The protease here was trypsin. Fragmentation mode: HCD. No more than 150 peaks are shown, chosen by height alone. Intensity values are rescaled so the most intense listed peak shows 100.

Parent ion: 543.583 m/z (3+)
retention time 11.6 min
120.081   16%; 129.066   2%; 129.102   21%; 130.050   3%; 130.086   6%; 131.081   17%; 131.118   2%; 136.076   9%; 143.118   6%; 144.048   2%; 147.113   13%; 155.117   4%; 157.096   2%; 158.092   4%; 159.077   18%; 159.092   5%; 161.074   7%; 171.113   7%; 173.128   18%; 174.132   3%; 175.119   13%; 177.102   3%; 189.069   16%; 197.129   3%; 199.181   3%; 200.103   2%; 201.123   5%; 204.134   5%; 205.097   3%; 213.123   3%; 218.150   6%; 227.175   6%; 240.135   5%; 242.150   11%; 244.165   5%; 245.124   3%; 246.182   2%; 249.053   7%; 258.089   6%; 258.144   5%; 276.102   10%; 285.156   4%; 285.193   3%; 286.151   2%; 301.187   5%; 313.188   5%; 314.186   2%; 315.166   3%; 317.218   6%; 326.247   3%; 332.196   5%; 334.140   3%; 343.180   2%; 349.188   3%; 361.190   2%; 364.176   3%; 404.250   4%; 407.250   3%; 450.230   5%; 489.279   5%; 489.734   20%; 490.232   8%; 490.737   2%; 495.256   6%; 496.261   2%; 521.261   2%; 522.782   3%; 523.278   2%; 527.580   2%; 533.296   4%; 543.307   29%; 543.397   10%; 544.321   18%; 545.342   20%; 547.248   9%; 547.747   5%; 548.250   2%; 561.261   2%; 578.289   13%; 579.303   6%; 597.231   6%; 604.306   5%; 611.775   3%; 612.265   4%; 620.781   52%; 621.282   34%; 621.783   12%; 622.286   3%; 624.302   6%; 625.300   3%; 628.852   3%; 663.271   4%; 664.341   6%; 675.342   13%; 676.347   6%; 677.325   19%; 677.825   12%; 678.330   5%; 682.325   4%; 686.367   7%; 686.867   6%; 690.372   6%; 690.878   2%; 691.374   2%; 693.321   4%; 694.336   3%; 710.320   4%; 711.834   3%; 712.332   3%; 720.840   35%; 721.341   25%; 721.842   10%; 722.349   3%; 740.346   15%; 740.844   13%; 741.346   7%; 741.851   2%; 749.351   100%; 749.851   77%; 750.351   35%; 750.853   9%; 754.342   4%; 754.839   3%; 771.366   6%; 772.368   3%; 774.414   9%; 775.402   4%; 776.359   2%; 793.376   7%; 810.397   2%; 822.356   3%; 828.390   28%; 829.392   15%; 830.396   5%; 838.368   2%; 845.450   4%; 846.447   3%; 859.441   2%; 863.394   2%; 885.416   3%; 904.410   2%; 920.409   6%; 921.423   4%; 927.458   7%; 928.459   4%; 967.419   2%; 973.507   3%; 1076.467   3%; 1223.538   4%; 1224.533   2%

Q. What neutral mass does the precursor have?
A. 1627.727 Da, the result of (m/z minus 1.00728) times 3.

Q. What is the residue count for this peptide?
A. 14 residues.

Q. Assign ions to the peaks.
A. 120.081 = imm(F), 158.092 = y(1)-NH3, 161.074 = a(2), 173.128 = int. SI-CO, 174.132 = int. SI-CO M+1, 175.119 = y(1), 189.069 = b(2), 201.123 = int. SI, 240.135 = int. GSI-H2O, 245.124 = y(2)-NH3, 258.089 = b(3)-H2O, 258.144 = int. GSI, 276.102 = b(3), 286.151 = int. RE, 450.230 = y(4), 489.734 = y(8)^2, 490.232 = y(8)^2 M+1, 490.737 = y(8)^2 M+2, 547.248 = y(9)^2, 547.747 = y(9)^2 M+1, 548.250 = int. FDRE, 561.261 = y(5)-NH3, 578.289 = y(5), 611.775 = y(10)-H2O^2, 612.265 = y(10)-NH3^2, 620.781 = y(10)^2, 621.282 = y(10)^2 M+1, 621.783 = y(10)^2 M+2, 622.286 = y(10)^2 M+3, 677.325 = y(11)^2, 677.825 = y(11)^2 M+1, 678.330 = y(11)^2 M+2, 693.321 = y(6), 711.834 = y(12)-H2O^2, 712.332 = y(12)-NH3^2, 720.840 = y(12)^2, 721.341 = y(12)^2 M+1, 721.842 = y(12)^2 M+2, 722.349 = y(12)^2 M+3, 740.346 = y(13)-H2O^2, 740.844 = y(13)-H2O^2 M+1, 741.346 = y(13)-H2O^2 M+2, 741.851 = y(13)-H2O^2 M+3, 749.351 = y(13)^2, 749.851 = y(13)^2 M+1, 750.351 = y(13)^2 M+2, 750.853 = y(13)^2 M+3, 822.356 = y(7), 1076.467 = y(9)-NH3, 1223.538 = y(10)-NH3, 1224.533 = y(10)-NH3 M+1

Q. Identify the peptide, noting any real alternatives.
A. MGSIFDREDQTSSR (0.99)

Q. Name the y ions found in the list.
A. y1, y4, y5, y6, y7, y8, y9, y10, y11, y12 and y13.